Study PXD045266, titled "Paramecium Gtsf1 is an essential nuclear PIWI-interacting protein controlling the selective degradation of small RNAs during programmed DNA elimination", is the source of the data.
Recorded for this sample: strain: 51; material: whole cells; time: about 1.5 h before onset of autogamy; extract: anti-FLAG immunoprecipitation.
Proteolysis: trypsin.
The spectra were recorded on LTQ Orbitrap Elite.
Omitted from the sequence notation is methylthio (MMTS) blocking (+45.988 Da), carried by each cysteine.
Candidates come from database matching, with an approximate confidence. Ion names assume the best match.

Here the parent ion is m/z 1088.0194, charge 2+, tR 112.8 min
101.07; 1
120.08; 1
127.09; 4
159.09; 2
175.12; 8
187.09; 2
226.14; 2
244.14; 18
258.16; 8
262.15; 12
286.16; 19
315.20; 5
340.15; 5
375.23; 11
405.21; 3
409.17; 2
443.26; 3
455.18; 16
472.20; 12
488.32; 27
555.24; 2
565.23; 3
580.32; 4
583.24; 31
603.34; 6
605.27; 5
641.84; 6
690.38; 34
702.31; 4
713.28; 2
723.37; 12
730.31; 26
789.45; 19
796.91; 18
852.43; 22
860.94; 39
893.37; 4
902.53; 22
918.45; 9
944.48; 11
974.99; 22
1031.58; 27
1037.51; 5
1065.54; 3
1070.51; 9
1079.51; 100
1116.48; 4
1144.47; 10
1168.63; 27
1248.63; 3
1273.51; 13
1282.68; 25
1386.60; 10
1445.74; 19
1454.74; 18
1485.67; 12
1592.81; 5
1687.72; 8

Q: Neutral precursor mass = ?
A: Neutral mass: 2174.024 Da; formula: (m/z − 1.00728) × 2.

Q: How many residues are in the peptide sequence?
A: Number of residues: 18.

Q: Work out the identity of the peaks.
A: p-17^2+ 1079.51, y14^2+ 860.94, y6 690.38, b5 583.24, y10 1168.63, y4 488.32, y9 1031.58, b6 730.31, y11 1282.68, y14-17^2+ 852.43, y8 902.53, y16^2+ 974.99, y12 1445.74, y7 789.45, y13^2+ 796.91, y2-18 244.14, b4 455.18, b10 1273.51, int DLDQ 472.20, y2 262.15, b12 1485.67, y12^2+ 723.37, y3 375.23, b11 1386.60, b9 1144.47, y15^2+ 918.45, y1 175.12, b14 1687.72, y11^2+ 641.84, y5 603.34, y13 1592.81, b3 340.15, a9 1116.48, a6 702.31, b7 893.37, b5-18 565.23, a5 555.24, b6-17 713.28, imm. Q 101.07, imm. F 120.08

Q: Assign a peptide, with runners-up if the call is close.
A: [-17.0265]-QDLDQFYNHELVSDIISR
Conf.: 0.99

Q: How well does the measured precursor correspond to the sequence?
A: Theory gives m/z 1088.0213; the error is then -1.7 ppm.

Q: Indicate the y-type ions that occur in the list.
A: y1, y2, y3, y4, y5, y6, y7, y8, y9, y10, y11, y12, y13, y14, y15 and y16.

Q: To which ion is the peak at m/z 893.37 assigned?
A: Assignment for m/z 893.37: b7, i.e. the first 7 residues (QDLDQFY), charge 1+.